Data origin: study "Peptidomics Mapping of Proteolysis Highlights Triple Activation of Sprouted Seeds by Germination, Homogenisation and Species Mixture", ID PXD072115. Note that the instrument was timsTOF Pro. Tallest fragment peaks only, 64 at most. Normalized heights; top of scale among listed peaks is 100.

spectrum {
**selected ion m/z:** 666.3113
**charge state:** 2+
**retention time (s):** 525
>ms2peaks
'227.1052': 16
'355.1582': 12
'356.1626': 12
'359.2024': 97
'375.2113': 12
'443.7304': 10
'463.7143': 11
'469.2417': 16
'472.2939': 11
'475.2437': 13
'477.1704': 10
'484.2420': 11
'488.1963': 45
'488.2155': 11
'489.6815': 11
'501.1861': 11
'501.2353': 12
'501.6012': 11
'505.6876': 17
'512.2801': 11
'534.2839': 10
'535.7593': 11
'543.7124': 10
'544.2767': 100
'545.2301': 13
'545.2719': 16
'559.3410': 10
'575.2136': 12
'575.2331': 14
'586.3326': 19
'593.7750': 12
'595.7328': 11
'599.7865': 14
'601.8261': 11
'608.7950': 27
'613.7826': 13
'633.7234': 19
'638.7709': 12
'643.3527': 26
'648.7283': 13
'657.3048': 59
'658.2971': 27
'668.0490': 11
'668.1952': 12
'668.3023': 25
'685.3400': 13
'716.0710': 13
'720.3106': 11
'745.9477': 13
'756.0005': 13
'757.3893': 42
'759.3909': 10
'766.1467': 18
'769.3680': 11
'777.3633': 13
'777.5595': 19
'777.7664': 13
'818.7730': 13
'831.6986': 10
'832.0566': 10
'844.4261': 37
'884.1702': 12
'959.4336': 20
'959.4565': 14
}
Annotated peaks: y3 359.2024; y4 472.2939; y5 586.3326; y6 643.3527; y7 757.3893; y8 844.4261; y9 959.4565; y10^2 544.2767; y11^2 608.7950; b4 488.1963; b5 575.2331; y10-NH3^2 535.7593; y11-H2O^2 599.7865; b3-H2O 355.1582; p-H2O^2 657.3048
Shortlist: {"DEKDSNGNLPSR": "near certain"}
Modifications: none | Formula: C52H86N18O23 | Theoretical neutral mass: 1330.6113 Da | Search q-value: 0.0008 | Precursor neutral mass: 1330.608 Da